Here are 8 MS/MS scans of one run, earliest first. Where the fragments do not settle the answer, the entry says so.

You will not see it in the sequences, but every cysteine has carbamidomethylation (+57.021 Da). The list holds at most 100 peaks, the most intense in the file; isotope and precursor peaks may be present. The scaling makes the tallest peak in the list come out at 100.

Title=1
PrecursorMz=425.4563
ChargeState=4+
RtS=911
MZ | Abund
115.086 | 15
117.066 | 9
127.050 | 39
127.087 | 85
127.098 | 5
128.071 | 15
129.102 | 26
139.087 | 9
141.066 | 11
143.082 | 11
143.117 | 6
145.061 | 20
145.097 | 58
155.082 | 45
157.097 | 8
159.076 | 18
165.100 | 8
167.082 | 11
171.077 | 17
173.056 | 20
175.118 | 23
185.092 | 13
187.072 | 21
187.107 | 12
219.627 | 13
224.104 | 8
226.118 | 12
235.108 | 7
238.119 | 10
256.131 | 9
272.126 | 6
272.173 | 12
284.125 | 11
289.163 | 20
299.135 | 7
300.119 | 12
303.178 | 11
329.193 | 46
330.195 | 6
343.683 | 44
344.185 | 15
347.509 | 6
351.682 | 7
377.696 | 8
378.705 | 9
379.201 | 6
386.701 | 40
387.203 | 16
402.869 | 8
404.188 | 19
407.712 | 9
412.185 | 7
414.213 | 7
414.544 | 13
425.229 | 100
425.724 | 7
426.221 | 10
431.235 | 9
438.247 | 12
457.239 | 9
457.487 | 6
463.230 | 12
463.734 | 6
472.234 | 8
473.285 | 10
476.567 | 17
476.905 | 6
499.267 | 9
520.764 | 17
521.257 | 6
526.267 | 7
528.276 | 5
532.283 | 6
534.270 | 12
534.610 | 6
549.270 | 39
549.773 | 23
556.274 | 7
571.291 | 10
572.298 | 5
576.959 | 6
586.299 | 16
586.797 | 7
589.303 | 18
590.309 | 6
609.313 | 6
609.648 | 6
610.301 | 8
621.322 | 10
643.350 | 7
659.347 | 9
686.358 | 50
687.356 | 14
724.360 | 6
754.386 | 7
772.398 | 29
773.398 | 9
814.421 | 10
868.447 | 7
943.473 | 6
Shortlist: no confident match
Precursor neutral mass: 1697.796 Da

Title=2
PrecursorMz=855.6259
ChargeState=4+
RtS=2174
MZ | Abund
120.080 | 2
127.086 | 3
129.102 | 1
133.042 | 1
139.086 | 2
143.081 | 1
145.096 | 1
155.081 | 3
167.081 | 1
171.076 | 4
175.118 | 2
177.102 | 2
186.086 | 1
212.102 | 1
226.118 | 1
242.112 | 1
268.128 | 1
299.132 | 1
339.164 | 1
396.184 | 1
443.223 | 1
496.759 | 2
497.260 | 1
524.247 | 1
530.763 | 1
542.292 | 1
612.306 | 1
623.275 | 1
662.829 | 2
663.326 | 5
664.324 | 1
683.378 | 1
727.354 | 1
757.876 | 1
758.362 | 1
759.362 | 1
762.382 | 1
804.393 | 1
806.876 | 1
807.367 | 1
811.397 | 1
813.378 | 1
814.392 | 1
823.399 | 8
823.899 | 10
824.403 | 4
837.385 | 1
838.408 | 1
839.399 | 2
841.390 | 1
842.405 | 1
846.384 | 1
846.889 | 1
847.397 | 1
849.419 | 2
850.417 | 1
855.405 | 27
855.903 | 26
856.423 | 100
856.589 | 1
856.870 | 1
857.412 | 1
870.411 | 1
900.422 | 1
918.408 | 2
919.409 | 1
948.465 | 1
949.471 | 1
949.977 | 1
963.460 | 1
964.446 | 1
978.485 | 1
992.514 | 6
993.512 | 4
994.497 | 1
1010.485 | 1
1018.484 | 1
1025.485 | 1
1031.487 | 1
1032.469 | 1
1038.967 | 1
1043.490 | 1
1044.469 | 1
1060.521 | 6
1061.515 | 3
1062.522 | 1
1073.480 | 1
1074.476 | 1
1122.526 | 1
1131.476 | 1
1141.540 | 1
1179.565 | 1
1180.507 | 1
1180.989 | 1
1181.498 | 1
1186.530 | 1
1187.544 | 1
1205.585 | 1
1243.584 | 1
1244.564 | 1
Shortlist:
- ANKQ[Deamidated]VCTDINECETGQHNCVPNSVCINTR (moderate)
- AN[Deamidated]KQVCTDINECETGQHNCVPNSVCINTR (very weak)
Localization is not certain.
Taxon: Homo sapiens | Precursor neutral mass: 3418.474 Da
Explained peaks for the first candidate:
m/z 175.118: y1
m/z 663.326: y5
m/z 762.382: y6
m/z 849.419: y7
m/z 963.460: y8
m/z 1060.521: y9
m/z 530.763: y9²⁺
m/z 524.247: y13³⁺
m/z 1073.480: y18²⁺
m/z 186.086: b2
m/z 443.223: b4
m/z 542.292: b5
m/z 918.408: b8
m/z 1031.487: b9
m/z 1180.507: b20²⁺
m/z 1043.490: y9-NH3
m/z 841.390: y14-NH3²⁺
m/z 299.132: int PNS
m/z 133.042: immonium C(cam)
m/z 664.324: y5 iso1
m/z 850.417: y7 iso1
m/z 919.409: b8 iso1
m/z 1061.515: y9 iso1
m/z 1062.522: y9 iso2

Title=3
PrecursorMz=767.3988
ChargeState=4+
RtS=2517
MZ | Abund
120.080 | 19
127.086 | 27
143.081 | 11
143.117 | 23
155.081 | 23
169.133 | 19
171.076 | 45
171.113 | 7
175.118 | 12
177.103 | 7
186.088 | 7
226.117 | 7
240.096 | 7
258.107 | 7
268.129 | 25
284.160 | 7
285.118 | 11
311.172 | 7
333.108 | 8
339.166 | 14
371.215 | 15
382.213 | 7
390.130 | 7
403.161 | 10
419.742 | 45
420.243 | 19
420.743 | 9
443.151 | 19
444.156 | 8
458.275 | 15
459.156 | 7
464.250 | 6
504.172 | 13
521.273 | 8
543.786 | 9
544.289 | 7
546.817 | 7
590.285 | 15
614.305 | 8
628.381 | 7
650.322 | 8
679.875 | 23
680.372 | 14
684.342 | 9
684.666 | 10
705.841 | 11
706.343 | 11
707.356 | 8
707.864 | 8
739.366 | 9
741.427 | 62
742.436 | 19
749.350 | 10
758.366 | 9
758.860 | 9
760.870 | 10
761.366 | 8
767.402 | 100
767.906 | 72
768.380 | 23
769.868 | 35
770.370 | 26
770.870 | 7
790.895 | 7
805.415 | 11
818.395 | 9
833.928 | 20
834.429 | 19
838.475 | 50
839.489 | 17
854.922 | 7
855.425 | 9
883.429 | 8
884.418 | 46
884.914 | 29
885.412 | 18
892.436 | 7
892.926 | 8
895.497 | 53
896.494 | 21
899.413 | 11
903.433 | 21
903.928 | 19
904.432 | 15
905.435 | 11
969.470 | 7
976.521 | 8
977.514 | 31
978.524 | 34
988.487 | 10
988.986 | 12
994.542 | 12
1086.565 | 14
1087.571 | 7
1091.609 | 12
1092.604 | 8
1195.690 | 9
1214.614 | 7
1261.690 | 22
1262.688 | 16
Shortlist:
- GLP[Oxidation]GSVGQQGRP[Oxidation]GATGQAGPP[Oxidation]GPVGPP[Oxidation]GLP[Oxidation]GLR (very weak)
Precursor neutral mass: 3065.566 Da
Explained peaks:
m/z 175.118: y1
m/z 458.275: y4
m/z 628.381: y6
m/z 741.427: y7
m/z 371.215: y7²⁺
m/z 838.475: y8
m/z 419.742: y8²⁺
m/z 895.497: y9
m/z 1091.609: y11
m/z 1261.690: y13
m/z 679.875: y14²⁺
m/z 171.113: b2
m/z 284.160: b3
m/z 790.895: b17²⁺
m/z 854.922: b19²⁺
m/z 903.433: b20²⁺
m/z 988.487: b22²⁺
m/z 143.117: a2
m/z 767.402: parent⁴⁺
m/z 226.117: int AGP
m/z 240.096: int P[Oxidation]GS-H2O
m/z 258.107: int P[Oxidation]GS
m/z 268.129: int GPP[Oxidation]
m/z 311.172: int GPVG
m/z 339.166: int AGPP[Oxidation]
m/z 464.250: int PP[Oxidation]GPV
m/z 521.273: int PP[Oxidation]GPVG
m/z 420.243: y8²⁺ iso1
m/z 420.743: y8²⁺ iso2
m/z 680.372: y14²⁺ iso1
m/z 742.436: y7 iso1
m/z 855.425: b19²⁺ iso1
m/z 896.494: y9 iso1
m/z 903.928: b20²⁺ iso1
m/z 904.432: b20²⁺ iso2
m/z 988.986: b22²⁺ iso1
m/z 1092.604: y11 iso1
m/z 1262.688: y13 iso1

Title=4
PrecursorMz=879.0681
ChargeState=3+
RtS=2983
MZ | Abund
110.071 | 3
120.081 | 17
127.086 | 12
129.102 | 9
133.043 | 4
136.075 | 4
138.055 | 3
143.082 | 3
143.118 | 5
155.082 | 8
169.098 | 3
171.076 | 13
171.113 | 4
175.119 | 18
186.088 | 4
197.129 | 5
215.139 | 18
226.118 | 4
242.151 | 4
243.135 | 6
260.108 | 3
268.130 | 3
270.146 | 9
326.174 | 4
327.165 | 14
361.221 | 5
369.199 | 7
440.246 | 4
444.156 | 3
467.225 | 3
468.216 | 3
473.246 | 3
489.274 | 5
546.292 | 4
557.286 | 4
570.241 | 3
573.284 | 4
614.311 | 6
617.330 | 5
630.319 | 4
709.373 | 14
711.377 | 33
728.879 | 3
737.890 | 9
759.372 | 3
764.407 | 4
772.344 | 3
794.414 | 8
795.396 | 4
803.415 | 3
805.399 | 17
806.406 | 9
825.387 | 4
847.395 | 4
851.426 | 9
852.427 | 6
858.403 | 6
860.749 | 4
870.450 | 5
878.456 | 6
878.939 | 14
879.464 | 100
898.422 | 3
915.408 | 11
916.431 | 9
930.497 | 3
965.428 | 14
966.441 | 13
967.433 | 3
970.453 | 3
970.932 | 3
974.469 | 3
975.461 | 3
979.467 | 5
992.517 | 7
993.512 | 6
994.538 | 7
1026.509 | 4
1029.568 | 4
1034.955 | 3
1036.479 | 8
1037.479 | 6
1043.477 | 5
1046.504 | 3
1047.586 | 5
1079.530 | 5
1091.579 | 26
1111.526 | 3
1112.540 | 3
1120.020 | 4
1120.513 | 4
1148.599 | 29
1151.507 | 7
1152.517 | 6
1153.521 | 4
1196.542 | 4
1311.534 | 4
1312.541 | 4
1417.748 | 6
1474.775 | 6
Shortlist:
- EITFLKNTVM[Oxidation]ECDACGMQQSVR selected as M+2 (moderate)
- EITFLKN[Deamidated]TVM[Oxidation]ECDACGMQQSVR selected as M+1 (very weak)
The extra dalton could be deamidation or an isotope peak.
Taxon: Homo sapiens | Precursor neutral mass: 2634.182 Da (M+2 peak)
Explained peaks for the first candidate:
m/z 175.119: y1
m/z 361.221: y3
m/z 489.274: y4
m/z 617.330: y5
m/z 805.399: y7
m/z 965.428: y8
m/z 1036.479: y9
m/z 1151.507: y10
m/z 1311.534: y11
m/z 243.135: b2
m/z 326.174: b3-H2O
m/z 473.246: b4-H2O
m/z 930.497: b8-NH3
m/z 1029.568: b9-NH3
m/z 215.139: a2
m/z 120.081: immonium F
m/z 133.043: immonium C(cam)
m/z 806.406: y7 iso1
m/z 1037.479: y9 iso1
m/z 1152.517: y10 iso1
m/z 1153.521: y10 iso2
m/z 1312.541: y11 iso1

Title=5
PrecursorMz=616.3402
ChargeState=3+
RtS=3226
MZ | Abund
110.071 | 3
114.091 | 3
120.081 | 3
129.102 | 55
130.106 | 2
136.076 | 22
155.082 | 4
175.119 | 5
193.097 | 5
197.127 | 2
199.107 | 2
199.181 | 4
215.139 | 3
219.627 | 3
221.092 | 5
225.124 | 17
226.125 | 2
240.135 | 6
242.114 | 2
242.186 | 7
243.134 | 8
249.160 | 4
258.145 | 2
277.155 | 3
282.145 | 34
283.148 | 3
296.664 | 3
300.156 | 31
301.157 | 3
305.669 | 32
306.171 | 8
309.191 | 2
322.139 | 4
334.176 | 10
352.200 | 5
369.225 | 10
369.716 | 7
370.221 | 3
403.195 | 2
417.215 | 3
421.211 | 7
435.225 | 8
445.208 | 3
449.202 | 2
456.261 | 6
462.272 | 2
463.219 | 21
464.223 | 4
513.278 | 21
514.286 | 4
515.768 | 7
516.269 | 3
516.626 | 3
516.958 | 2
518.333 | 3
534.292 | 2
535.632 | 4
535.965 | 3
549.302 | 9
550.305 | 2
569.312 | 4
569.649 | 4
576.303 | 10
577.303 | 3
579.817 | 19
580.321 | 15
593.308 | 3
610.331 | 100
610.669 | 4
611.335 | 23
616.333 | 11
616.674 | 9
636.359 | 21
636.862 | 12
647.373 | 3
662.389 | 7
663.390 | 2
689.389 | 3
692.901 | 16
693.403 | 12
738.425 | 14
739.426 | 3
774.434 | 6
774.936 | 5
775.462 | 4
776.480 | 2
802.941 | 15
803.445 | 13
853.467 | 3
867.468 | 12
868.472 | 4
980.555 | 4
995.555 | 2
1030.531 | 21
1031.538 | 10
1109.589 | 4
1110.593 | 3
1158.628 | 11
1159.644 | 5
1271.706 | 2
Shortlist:
- [Formyl]-ITGYIIKYEKPGSPPR (strong)
Modifications: formylation on the N-terminus | Calculated mass: 1845.9989 Da | Taxon: Homo sapiens | Precursor neutral mass: 1845.999 Da | Order taken from the database: none
Explained peaks:
m/z 175.119: y1
m/z 369.225: y3
m/z 456.261: y4
m/z 513.278: y5
m/z 610.331: y6
m/z 305.669: y6²⁺
m/z 738.425: y7
m/z 369.716: y7²⁺
m/z 867.468: y8
m/z 1030.531: y9
m/z 515.768: y9²⁺
m/z 1158.628: y10
m/z 579.817: y10²⁺
m/z 1271.706: y11
m/z 636.359: y11²⁺
m/z 692.901: y12²⁺
m/z 774.434: y13²⁺
m/z 516.626: y13³⁺
m/z 802.941: y14²⁺
m/z 535.632: y14³⁺
m/z 853.467: y15²⁺
m/z 569.312: y15³⁺
m/z 243.134: b2
m/z 300.156: b3
m/z 463.219: b4
m/z 576.303: b5
m/z 689.389: b6
m/z 980.555: b8
m/z 1109.589: b9
m/z 352.200: y3-NH3
m/z 219.627: y4-H2O²⁺
m/z 593.308: y6-NH3
m/z 296.664: y6-H2O²⁺
m/z 225.124: b2-H2O
m/z 282.145: b3-H2O
m/z 445.208: b4-H2O
m/z 114.091: a1
m/z 215.139: a2
m/z 435.225: a4
m/z 155.082: int PG
m/z 193.097: int GY-CO
m/z 221.092: int GY
m/z 240.135: int EK-H2O
m/z 242.114: int PGS
m/z 242.186: int IK
m/z 249.160: int YI-CO
m/z 258.145: int EK
m/z 277.155: int YI
m/z 322.139: int TGY
m/z 334.176: int GYI
m/z 403.195: int KYE-H2O
m/z 421.211: int KYE
m/z 518.333: int YIIK
m/z 534.292: int IKYE
m/z 549.302: int KYEK
m/z 136.076: immonium Y
m/z 226.125: b2-H2O iso1
m/z 283.148: b3-H2O iso1
m/z 301.157: b3 iso1
m/z 306.171: y6²⁺ iso1
m/z 370.221: y7²⁺ iso1
m/z 464.223: b4 iso1
m/z 514.286: y5 iso1
m/z 516.269: y9²⁺ iso1
m/z 516.958: y13³⁺ iso1
m/z 535.965: y14³⁺ iso1
m/z 550.305: int KYEK iso1
m/z 569.649: y15³⁺ iso1
m/z 577.303: b5 iso1
m/z 580.321: y10²⁺ iso1
m/z 611.335: y6 iso1
m/z 636.862: y11²⁺ iso1
m/z 693.403: y12²⁺ iso1
m/z 739.426: y7 iso1
m/z 774.936: y13²⁺ iso1
m/z 803.445: y14²⁺ iso1
m/z 868.472: y8 iso1
m/z 1031.538: y9 iso1
m/z 1110.593: b9 iso1

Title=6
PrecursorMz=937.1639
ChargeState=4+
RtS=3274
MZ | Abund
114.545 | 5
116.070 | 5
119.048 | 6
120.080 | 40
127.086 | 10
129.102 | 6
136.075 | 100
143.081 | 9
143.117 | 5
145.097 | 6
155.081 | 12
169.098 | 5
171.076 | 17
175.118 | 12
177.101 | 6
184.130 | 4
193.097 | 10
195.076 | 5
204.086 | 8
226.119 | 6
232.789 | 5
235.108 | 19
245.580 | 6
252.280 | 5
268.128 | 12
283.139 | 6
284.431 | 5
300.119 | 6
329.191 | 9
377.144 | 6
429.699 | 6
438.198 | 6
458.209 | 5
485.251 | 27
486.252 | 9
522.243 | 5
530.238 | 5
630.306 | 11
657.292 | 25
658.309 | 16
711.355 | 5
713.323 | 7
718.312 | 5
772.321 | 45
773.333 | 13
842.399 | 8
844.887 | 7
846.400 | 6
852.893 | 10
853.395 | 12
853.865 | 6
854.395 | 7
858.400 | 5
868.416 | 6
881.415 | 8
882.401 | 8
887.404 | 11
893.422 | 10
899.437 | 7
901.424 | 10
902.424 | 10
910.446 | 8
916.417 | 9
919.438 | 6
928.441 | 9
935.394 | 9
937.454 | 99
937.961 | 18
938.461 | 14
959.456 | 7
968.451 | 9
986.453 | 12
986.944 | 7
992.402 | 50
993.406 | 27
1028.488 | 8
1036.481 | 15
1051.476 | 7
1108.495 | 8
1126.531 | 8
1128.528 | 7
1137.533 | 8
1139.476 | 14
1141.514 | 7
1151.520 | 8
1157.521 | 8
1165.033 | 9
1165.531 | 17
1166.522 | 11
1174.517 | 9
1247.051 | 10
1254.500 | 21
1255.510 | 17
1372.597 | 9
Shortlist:
- GPQGHQGPAGPP[Oxidation]GP[Oxidation]P[Oxidation]GPP[Oxidation]GPP[Oxidation]GVSGGGYDFGYDGDFYR (very weak)
- GPQGHQGPAGP[Oxidation]P[Oxidation]GPP[Oxidation]GPP[Oxidation]GPP[Oxidation]GVSGGGYDFGYDGDFYR (very weak)
Localization is not certain.
Precursor neutral mass: 3744.626 Da
Explained peaks for the first candidate:
m/z 175.118: y1
m/z 485.251: y3
m/z 657.292: y5
m/z 772.321: y6
m/z 935.394: y7
m/z 992.402: y8
m/z 1139.476: y9
m/z 1254.500: y10
m/z 155.081: b2
m/z 283.139: b3
m/z 887.404: b10
m/z 852.893: b19²⁺
m/z 901.424: b20²⁺
m/z 986.453: b22²⁺
m/z 1165.033: b27²⁺
m/z 1174.517: y23-H2O²⁺
m/z 1372.597: y27-H2O²⁺
m/z 127.086: a2
m/z 143.081: int P[Oxidation]G-CO
m/z 169.098: int PA
m/z 171.076: int P[Oxidation]G
m/z 226.119: int PQ
m/z 268.128: int GPP[Oxidation]
m/z 438.198: int P[Oxidation]GPP[Oxidation]G
m/z 120.080: immonium F
m/z 136.075: immonium Y
m/z 486.252: y3 iso1
m/z 853.395: b19²⁺ iso1
m/z 993.406: y8 iso1
m/z 1165.531: b27²⁺ iso1
m/z 1255.510: y10 iso1

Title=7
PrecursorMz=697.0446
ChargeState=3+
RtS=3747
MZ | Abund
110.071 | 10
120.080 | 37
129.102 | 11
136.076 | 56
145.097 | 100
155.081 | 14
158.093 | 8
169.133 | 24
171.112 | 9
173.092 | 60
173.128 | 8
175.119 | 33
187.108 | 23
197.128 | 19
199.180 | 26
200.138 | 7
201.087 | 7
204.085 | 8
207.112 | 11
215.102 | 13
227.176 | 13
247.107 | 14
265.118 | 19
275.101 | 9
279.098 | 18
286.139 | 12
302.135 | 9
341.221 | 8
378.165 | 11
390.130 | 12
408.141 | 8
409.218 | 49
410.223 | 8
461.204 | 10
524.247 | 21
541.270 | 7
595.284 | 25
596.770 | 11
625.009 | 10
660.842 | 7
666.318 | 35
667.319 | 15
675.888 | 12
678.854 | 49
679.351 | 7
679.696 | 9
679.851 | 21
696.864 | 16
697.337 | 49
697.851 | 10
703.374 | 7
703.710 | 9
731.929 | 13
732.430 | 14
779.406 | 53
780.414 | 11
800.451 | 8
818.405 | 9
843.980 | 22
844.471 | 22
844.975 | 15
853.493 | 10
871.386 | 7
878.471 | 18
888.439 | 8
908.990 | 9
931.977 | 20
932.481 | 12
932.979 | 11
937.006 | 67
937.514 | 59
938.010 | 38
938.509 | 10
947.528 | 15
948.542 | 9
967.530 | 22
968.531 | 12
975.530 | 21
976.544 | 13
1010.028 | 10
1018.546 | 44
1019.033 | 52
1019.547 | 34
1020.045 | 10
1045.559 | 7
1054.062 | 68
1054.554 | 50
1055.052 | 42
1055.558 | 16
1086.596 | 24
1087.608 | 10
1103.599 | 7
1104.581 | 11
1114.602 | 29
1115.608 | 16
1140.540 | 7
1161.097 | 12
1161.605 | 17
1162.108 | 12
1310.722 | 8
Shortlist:
- LLNLQRN[Deamidated]NFPVLAAN[Deamidated]SFR (moderate)
- LLNLQ[Deamidated]RNNFPVLAAN[Deamidated]SFR (very weak)
- LLNLQRNN[Deamidated]FPVLAAN[Deamidated]SFR (very weak)
Localization is not certain.
Taxon: Homo sapiens | Precursor neutral mass: 2088.112 Da
Explained peaks for the first candidate:
m/z 175.119: y1
m/z 409.218: y3
m/z 524.247: y4
m/z 595.284: y5
m/z 666.318: y6
m/z 779.406: y7
m/z 878.471: y8
m/z 975.530: y9
m/z 818.405: y14²⁺
m/z 931.977: y16²⁺
m/z 227.176: b2
m/z 341.221: b3
m/z 853.493: b7
m/z 967.530: b8
m/z 1114.602: b9
m/z 1310.722: b11
m/z 158.093: y1-NH3
m/z 1104.581: y10-H2O
m/z 199.180: a2
m/z 120.080: immonium F
m/z 410.223: y3 iso1
m/z 667.319: y6 iso1
m/z 780.414: y7 iso1
m/z 932.481: y16²⁺ iso1
m/z 932.979: y16²⁺ iso2
m/z 968.531: b8 iso1
m/z 1115.608: b9 iso1

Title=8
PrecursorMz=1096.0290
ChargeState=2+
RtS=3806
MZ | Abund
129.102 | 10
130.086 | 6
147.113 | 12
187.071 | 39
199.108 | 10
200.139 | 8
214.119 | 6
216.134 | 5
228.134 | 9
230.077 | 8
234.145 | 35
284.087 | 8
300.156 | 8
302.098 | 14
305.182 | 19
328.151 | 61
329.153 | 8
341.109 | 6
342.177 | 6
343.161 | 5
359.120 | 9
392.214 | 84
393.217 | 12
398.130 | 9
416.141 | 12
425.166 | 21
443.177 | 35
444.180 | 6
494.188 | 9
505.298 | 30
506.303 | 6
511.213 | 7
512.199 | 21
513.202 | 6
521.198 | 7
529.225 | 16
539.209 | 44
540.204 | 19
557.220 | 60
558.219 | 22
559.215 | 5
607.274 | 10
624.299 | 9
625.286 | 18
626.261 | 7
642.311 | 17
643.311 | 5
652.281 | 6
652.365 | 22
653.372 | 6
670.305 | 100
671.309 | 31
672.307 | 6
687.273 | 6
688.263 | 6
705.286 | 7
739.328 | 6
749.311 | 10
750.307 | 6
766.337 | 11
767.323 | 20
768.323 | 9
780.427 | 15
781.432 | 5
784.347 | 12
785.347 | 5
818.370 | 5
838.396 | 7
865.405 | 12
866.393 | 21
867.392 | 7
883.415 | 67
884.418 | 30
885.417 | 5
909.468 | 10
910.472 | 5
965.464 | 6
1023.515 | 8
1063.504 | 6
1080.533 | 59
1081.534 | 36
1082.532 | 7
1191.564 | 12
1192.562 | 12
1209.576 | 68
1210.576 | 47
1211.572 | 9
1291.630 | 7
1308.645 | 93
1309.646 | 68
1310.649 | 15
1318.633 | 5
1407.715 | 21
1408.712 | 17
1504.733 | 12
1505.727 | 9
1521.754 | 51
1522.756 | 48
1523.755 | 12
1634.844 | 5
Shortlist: no confident match
Precursor neutral mass: 2190.043 Da

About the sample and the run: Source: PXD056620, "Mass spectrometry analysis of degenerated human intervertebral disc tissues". Material from Homo sapiens was analysed. Recorded for this sample: material: intervertebral disc; clinical group: degenerative disc disease. The proteins underwent trypsin digestion. The fragmentation method was HCD, and the measurements were made on Q Exactive HF.